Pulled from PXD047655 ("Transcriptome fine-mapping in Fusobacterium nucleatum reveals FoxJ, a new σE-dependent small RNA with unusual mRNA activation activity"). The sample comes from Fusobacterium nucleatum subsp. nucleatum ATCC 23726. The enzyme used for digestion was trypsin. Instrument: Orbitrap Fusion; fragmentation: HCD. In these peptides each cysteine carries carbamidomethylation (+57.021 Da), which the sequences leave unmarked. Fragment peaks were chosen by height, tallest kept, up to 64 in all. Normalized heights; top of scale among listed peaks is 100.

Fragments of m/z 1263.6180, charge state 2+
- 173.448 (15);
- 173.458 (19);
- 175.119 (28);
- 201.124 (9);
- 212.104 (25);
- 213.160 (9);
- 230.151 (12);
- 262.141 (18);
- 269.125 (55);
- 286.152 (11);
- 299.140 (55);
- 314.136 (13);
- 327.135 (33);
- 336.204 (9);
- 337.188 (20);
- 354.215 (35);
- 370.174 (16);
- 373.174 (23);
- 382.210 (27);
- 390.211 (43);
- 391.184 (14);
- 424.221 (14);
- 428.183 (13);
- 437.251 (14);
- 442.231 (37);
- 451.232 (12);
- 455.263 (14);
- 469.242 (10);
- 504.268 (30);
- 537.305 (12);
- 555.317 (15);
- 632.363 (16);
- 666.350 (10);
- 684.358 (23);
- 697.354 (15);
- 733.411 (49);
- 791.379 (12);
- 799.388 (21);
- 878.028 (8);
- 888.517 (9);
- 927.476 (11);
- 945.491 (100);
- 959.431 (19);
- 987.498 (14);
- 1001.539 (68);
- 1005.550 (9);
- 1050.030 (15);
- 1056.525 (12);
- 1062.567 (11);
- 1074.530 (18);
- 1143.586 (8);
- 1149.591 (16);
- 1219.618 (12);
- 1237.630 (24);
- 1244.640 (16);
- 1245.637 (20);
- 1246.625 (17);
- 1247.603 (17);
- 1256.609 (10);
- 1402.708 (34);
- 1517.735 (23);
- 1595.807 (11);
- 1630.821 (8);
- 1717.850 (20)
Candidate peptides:
1. YYTPNGISIDGTGIEPDTKIEDK | very high, 99%
Chemical formula: C111H172N26O41
Matched intensity: 55%
Bond coverage: 14 of 22
Measured neutral mass: 2525.221 Da
Stretches of unproven order: P4-I7, G11-T12, G13-I14, P16-D17, D22-K23
Peak assignments:
- 173.448 (15) unassigned;
- 173.458 (19) unassigned;
- 175.119 (28) unassigned;
- 201.124 (9) unassigned;
- 212.104 (25) unassigned;
- 213.160 (9) unassigned;
- 230.151 (12) unassigned;
- 262.141 (18) y2;
- 269.125 (55) int PNG;
- 286.152 (11) unassigned;
- 299.140 (55) a2;
- 314.136 (13) int PDT;
- 327.135 (33) b2;
- 336.204 (9) unassigned;
- 337.188 (20) unassigned;
- 354.215 (35) unassigned;
- 370.174 (16) int TPNG;
- 373.174 (23) y3-18;
- 382.210 (27) int PNGI;
- 390.211 (43) unassigned;
- 391.184 (14) y3;
- 424.221 (14) unassigned;
- 428.183 (13) b3;
- 437.251 (14) unassigned;
- 442.231 (37) int PDTK;
- 451.232 (12) unassigned;
- 455.263 (14) unassigned;
- 469.242 (10) int PNGIS;
- 504.268 (30) y4;
- 537.305 (12) unassigned;
- 555.317 (15) int PDTKI;
- 632.363 (16) y5;
- 666.350 (10) unassigned;
- 684.358 (23) int PDTKIE;
- 697.354 (15) unassigned;
- 733.411 (49) y6;
- 791.379 (12) b7-18;
- 799.388 (21) unassigned;
- 878.028 (8) unassigned;
- 888.517 (9) unassigned;
- 927.476 (11) y8-18;
- 945.491 (100) y8;
- 959.431 (19) unassigned;
- 987.498 (14) unassigned;
- 1001.539 (68) unassigned;
- 1005.550 (9) unassigned;
- 1050.030 (15) y20^2+;
- 1056.525 (12) y9-18;
- 1062.567 (11) unassigned;
- 1074.530 (18) y9;
- 1143.586 (8) unassigned;
- 1149.591 (16) unassigned;
- 1219.618 (12) unassigned;
- 1237.630 (24) unassigned;
- 1244.640 (16) y11;
- 1245.637 (20) y11 M+1;
- 1246.625 (17) unassigned;
- 1247.603 (17) unassigned;
- 1256.609 (10) unassigned;
- 1402.708 (34) y13;
- 1517.735 (23) y14;
- 1595.807 (11) unassigned;
- 1630.821 (8) y15;
- 1717.850 (20) y16